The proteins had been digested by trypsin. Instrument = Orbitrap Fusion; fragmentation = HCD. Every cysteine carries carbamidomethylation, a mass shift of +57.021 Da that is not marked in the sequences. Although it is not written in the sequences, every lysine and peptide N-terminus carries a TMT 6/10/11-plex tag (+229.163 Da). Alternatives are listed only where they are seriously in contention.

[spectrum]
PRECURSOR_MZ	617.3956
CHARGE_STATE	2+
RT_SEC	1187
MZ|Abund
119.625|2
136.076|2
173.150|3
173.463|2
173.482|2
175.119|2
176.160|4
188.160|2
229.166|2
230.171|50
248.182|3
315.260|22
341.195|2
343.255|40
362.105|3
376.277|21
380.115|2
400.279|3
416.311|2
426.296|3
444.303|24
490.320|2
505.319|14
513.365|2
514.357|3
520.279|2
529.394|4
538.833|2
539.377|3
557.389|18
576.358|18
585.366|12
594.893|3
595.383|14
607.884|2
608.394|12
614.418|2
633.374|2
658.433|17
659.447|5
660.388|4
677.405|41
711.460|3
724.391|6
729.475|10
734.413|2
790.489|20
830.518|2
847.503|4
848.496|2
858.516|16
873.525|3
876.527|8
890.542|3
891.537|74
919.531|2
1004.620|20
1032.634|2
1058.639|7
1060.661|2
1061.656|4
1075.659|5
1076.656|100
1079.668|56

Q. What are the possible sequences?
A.
- ITITAEK, probability 99%

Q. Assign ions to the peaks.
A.
m/z 230.17: whole tag
m/z 315.26: a1
m/z 343.26: b1
m/z 376.28: y1
m/z 416.31: a2
m/z 426.30: b2-H2O
m/z 444.30: b2
m/z 505.32: y2
m/z 529.39: a3
m/z 539.38: b3-H2O
m/z 557.39: b3
m/z 576.36: y3
m/z 608.39: prec-H2O^2
m/z 658.43: b4
m/z 677.41: y4
m/z 711.46: b5-H2O
m/z 729.48: b5
m/z 790.49: y5
m/z 830.52: a6
m/z 858.52: b6
m/z 873.53: y6-H2O
m/z 891.54: y6